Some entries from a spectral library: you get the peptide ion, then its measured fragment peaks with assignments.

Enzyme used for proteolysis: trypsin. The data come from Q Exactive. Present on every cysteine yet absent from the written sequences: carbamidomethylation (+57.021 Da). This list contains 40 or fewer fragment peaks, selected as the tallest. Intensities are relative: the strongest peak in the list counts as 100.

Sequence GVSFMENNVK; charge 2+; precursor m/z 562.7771
110.072 5
120.081 32 immonium F
129.103 100 a_2+
130.087 8 y_1-NH3+
136.076 14
147.113 12 y_1+
157.098 26 b_2+
162.092 3
173.129 7
186.089 3
186.124 4
201.124 11
203.118 4
207.114 55 internal SF-CO
218.151 4
226.119 7 b_3-H2O+
229.094 8 internal NN
235.109 9 internal SF
244.093 4 internal EN
244.131 7 b_3+
251.122 4
253.094 3
261.092 5 internal ME
298.140 5
328.163 4 internal NNV
340.128 4 internal ENN-H2O
343.200 3 y_3-NH3+
358.136 5 internal ENN
360.227 5 y_3+
375.135 4 internal MEN
457.245 8 y_4-NH3+
474.268 10 y_4+
489.178 6 internal MENN
585.302 3 y_5-H2O+
588.248 4
597.279 7
603.314 15 y_5+
734.354 26 y_6+
881.422 5 y_7+
968.458 11 y_8+
P(correct): 99%